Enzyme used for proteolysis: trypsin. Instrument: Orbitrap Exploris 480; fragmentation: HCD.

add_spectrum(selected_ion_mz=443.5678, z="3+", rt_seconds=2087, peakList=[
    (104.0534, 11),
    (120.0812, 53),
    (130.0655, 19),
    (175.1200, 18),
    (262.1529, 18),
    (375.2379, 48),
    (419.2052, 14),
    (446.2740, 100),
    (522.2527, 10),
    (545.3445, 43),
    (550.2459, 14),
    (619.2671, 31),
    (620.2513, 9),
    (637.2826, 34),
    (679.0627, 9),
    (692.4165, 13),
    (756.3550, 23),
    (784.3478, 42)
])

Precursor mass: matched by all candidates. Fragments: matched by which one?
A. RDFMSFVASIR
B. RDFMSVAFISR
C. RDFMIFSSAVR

Choice A, RDFMSFVASIR. Count of matched b and y ions: 9 for A, 7 for B and 3 for C.

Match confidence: very high
Peak annotations:
- Imm-M, 104.0534
- Imm-F, 120.0812
- y1, 175.1200
- y3, 375.2379
- b3, 419.2052
- y4, 446.2740
- a4, 522.2527
- y5, 545.3445
- b4, 550.2459
- b5-H2O, 619.2671
- b5-NH3, 620.2513
- b5, 637.2826
- y6, 692.4165
- a6, 756.3550
- b6, 784.3478